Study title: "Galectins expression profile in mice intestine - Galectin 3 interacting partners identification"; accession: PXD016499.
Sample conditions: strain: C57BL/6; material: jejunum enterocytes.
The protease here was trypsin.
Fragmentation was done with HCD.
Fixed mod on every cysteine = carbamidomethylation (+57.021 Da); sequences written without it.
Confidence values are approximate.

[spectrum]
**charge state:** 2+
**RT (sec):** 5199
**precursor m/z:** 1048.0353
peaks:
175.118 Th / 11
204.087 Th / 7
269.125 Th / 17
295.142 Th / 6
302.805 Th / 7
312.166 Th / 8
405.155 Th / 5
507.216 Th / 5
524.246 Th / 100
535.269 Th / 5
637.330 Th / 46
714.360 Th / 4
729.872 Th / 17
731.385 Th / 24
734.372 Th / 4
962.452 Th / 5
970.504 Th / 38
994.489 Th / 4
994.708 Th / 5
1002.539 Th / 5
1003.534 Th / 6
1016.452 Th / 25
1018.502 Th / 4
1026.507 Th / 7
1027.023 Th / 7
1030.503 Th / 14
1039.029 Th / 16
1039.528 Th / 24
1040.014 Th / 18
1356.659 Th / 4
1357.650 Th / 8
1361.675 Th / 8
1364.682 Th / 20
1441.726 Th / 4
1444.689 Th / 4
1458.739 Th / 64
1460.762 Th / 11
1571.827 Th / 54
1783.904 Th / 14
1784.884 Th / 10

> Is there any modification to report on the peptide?
Yes, the peptide bears an acetaldehyde adduct on the N-terminus.

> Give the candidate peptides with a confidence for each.
[Delta:H(2)C(2)]-ERPDLPPIQYEPVLCSR (0.85)

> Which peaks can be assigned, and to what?
175.118 y(1), 295.142 b(2)-NH3, 312.166 b(2), 405.155 y(3)-NH3, 507.216 b(4)-NH3, 524.246 b(4), 535.269 y(4), 637.330 b(5), 714.360 y(6)-NH3, 729.872 y(12)++, 731.385 y(6), 970.504 y(16)++, 1039.029 precursor-H2O++, 1039.528 precursor-NH3++, 1361.675 y(11), 1364.682 b(11), 1458.739 y(12), 1571.827 y(13), 1783.904 y(15)

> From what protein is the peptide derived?
Protein transport protein Sec23A (Sec23a, Q01405), residues 47 to 63.